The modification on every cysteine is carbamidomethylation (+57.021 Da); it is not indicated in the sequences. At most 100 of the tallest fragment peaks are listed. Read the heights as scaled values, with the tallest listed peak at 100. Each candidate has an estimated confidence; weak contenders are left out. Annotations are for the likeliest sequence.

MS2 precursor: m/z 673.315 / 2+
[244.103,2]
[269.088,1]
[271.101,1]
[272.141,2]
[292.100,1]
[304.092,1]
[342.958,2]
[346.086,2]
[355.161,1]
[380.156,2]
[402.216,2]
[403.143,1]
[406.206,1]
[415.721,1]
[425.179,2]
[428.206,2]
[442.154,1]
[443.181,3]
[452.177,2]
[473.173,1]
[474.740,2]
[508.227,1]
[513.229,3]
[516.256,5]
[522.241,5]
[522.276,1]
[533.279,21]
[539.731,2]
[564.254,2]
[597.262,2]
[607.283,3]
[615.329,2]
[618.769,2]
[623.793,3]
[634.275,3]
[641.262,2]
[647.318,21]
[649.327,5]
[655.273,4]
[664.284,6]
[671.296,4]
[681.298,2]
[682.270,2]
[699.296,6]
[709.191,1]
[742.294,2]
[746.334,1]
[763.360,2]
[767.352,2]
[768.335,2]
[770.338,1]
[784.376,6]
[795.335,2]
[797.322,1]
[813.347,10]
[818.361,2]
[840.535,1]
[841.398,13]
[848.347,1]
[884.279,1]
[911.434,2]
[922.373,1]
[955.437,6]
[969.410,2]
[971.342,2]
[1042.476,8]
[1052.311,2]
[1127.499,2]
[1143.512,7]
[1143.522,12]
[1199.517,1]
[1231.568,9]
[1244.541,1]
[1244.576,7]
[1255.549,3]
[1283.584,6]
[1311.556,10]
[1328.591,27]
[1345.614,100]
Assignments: y9-NH3 2+ at 513.23, y4-NH3 at 516.26, y4 at 533.28, b11 2+ at 607.28, y5 at 647.32, b7-H2O at 681.30, b7-NH3 at 682.27, b7 at 699.30, y6-NH3 at 767.35, y6 at 784.38, b8-H2O at 795.34, b8 at 813.35, y7 at 841.40, y8 at 955.44, y9 at 1042.48, y10 at 1143.52, y11 at 1244.58, parent at 1345.61
Potential peptides: {"TTTSNGHNPFRN": "99%"}
Monoisotopic mass: 1344.6171 Da
Stretches of unproven order: P9-R11

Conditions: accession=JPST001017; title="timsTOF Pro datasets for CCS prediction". The sample originates from Escherichia coli. Digested with trypsin. Recorded on timsTOF Pro.